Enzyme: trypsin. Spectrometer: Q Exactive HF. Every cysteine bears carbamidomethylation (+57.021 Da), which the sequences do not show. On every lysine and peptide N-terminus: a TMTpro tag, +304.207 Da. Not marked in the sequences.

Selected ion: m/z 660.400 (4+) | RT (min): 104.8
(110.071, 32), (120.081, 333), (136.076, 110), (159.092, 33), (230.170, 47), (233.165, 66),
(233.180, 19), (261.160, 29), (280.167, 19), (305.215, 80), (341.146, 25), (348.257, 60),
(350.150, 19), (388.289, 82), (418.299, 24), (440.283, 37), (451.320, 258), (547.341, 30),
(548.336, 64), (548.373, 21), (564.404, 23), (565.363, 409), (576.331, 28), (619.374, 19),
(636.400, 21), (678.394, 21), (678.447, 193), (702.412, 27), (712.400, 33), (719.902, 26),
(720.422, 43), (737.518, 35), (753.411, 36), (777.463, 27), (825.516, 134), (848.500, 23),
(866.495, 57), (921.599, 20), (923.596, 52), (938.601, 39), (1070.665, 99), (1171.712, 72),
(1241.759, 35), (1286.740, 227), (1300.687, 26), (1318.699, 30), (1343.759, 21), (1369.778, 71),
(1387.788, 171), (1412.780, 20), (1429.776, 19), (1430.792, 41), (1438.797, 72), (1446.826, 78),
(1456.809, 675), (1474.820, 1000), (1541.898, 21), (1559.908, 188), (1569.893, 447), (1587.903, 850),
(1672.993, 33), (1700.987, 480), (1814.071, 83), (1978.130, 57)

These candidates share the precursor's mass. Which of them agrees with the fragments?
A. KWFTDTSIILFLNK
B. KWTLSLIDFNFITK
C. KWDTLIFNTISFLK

A, which is KWFTDTSIILFLNK. b and y ions matched to peaks: 15 for A, 3 for B and 4 for C.

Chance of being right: 0.99
What each peak is: {"imm(F)": 120.081, "imm(W)": 159.092, "int. LF-CO": 233.165, "int. LF": 261.160, "tag ion": 305.215, "y1": 451.320, "y2-NH3": 548.336, "y2": 565.363, "y3": 678.447, "b1": 737.518, "y4": 825.516, "b2": 923.596, "y5": 938.601, "b3": 1070.665, "b4": 1171.712, "b5": 1286.740, "b6-H2O": 1369.778, "b6": 1387.788, "a7": 1446.826, "b7-H2O": 1456.809, "b7": 1474.820, "a8": 1559.908, "b8-H2O": 1569.893, "b8": 1587.903, "a9": 1672.993, "b9": 1700.987, "b10": 1814.071}